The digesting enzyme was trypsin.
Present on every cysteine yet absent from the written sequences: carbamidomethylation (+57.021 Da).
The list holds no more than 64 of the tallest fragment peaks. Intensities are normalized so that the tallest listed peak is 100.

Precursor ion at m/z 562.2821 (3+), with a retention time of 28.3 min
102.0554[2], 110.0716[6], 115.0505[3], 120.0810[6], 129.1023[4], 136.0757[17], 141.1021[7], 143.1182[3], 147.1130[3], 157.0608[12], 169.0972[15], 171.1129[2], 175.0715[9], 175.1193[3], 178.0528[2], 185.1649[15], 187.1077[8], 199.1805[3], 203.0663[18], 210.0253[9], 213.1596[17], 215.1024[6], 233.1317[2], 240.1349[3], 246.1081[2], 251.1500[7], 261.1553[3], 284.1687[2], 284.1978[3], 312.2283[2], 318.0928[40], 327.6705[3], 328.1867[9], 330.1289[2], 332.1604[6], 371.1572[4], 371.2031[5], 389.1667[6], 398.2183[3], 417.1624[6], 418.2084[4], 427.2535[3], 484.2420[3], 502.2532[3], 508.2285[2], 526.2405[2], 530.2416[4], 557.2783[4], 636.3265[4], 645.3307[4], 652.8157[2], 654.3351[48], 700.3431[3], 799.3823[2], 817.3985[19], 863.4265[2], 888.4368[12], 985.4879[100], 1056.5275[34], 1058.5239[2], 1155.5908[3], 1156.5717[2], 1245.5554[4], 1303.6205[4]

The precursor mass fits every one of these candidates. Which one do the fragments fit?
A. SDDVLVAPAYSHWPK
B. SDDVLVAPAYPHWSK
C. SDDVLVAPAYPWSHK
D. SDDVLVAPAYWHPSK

Answer: C (SDDVLVAPAYPWSHK).

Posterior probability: 99%
What each peak is: 110.0716 is H immonium | 129.1023 is y1-H2O | 136.0757 is Y immonium | 141.1021 is int. AP-CO | 143.1182 is int. VA-CO | 147.1130 is y1 | 169.0972 is int. AP | 171.1129 is int. VA | 175.0715 is a2 | 185.1649 is int. VL-CO | 187.1077 is int. DV-CO | 203.0663 is b2 | 213.1596 is int. VL | 215.1024 is int. DV | 240.1349 is int. APA | 284.1687 is y2 | 284.1978 is int. LVA | 312.2283 is int. VLV | 318.0928 is b3 | 327.6705 is y5(2+) | 328.1867 is int. DVL | 330.1289 is int. DDV | 332.1604 is int. PAY | 371.2031 is y3 | 389.1667 is a4 | 417.1624 is b4 | 427.2535 is int. DVLV | 484.2420 is y8-H2O(2+) | 502.2532 is a5 | 508.2285 is int. PWSH | 530.2416 is b5 | 557.2783 is y4 | 636.3265 is y5-H2O | 654.3351 is y5 | 700.3431 is b7 | 799.3823 is y6-H2O | 817.3985 is y6 | 888.4368 is y7 | 985.4879 is y8 | 1056.5275 is y9 | 1155.5908 is y10